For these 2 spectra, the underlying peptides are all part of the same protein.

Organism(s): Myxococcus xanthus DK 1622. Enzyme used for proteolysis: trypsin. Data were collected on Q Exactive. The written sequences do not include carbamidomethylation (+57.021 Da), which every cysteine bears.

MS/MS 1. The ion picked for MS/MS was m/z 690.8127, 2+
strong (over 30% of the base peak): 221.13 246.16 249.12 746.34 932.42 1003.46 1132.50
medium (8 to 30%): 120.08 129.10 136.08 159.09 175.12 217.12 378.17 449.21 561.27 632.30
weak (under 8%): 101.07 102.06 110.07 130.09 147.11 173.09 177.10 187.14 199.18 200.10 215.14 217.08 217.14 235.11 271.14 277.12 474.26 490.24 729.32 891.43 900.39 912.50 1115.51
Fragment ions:
m/z 221.13: a2
m/z 246.16: y2
m/z 249.12: b2
m/z 746.34: y7
m/z 932.42: y8
m/z 1003.46: y9
m/z 1132.50: y10
m/z 175.12: y1
m/z 632.30: y6
m/z 120.08: F immonium
m/z 378.17: b3
m/z 159.09: W immonium
m/z 561.27: y5
m/z 449.21: b4
m/z 277.12: internal FE
m/z 490.24: y4
m/z 102.06: E immonium
m/z 729.32: y7-NH3
ID: TFEAWNAAEDAR
Estimated confidence: 99%

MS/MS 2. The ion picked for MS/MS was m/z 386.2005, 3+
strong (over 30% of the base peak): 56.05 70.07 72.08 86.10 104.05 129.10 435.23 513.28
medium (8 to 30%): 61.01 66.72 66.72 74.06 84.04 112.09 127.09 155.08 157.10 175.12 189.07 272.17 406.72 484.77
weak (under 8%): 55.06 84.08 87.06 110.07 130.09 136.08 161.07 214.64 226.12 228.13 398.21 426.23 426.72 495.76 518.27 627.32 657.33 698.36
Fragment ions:
m/z 104.05: M immonium
m/z 435.23: y8²⁺
m/z 513.28: y10²⁺
m/z 72.08: V immonium
m/z 70.07: P immonium
m/z 129.10: internal GV-CO
m/z 406.72: y7²⁺
m/z 189.07: b2
m/z 175.12: y1
m/z 127.09: internal GP-CO
m/z 484.77: y9²⁺
m/z 155.08: internal GP
m/z 272.17: y2
m/z 84.04: E-H2O immonium
m/z 112.09: R-NH3 immonium
m/z 157.10: internal GV
m/z 398.21: y7-NH3²⁺
m/z 627.32: y5-NH3
m/z 698.36: y6-NH3
m/z 426.72: y8-NH3²⁺
m/z 161.07: a2
m/z 426.23: y8-H2O²⁺
m/z 226.12: internal GPA
m/z 214.64: y3²⁺
ID: MGVGPASERPR
Estimated confidence: 99%

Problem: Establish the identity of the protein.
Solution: Tim44-like domain-containing protein (MXAN_3756, Q1D5Y5).

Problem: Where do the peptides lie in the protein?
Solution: MGVGPASERPR (425-435), TFEAWNAAEDAR (503-514).

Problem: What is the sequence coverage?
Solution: Together they cover 23 out of 654 residues (4%).